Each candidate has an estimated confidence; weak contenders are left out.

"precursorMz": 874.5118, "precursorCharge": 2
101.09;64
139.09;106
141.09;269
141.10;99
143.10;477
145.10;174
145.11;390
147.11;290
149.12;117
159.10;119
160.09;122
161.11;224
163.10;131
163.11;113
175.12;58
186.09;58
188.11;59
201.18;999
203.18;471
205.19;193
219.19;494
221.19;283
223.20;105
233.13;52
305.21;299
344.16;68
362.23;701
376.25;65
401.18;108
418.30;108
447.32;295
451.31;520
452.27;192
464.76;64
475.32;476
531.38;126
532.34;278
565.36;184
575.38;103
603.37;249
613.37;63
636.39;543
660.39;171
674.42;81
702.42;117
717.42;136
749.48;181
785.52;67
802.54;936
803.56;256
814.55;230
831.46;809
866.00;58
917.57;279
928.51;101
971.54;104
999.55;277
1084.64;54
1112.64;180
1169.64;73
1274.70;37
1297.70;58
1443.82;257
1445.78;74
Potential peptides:
* (itraq8)-GLGAGGNPAIGQK(itraq8): 99%
Formula: C62[13C]14H130N22[15N]2O22
Theoretical neutral mass: 1747.0202 Da
Error: -6.4 ppm
Matched intensity: 40%
Backbone bonds with an ion: 11 of 12
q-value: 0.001
Protein: Cell division protein FtsZ (ftsZ, B0JIG6)
Position in protein: 120-132
Marked peaks: 451.31 -> y1, 636.39 -> y3, 749.48 -> y4, 917.57 -> y6, 362.23 -> b1, 475.32 -> b2, 532.34 -> b3, 603.37 -> b4, 660.39 -> b5, 717.42 -> b6, 831.46 -> b7, 928.51 -> b8, 999.55 -> b9, 1112.64 -> b10, 1297.70 -> b12, 447.32 -> a2, 575.38 -> a4, 866.00 -> p-NH3^2, 186.09 -> GAG internal, 305.21 -> tag ion

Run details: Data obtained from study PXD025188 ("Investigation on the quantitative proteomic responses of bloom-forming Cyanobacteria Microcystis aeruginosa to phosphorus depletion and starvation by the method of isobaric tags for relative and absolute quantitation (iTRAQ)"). The sample derives from Microcystis aeruginosa. The sample: strain: FACHB-905; material: cells; medium: BG-11 with varied phosphorus; time: 7 days; mixed conditions: phosphorus 5.4 mg/L (2 replicates), 0.054 mg/L (3 replicates), 0 mg/L (3 replicates); fraction: SCX fraction 7. Digest: trypsin. Run on Q Exactive HF, fragmented with HCD.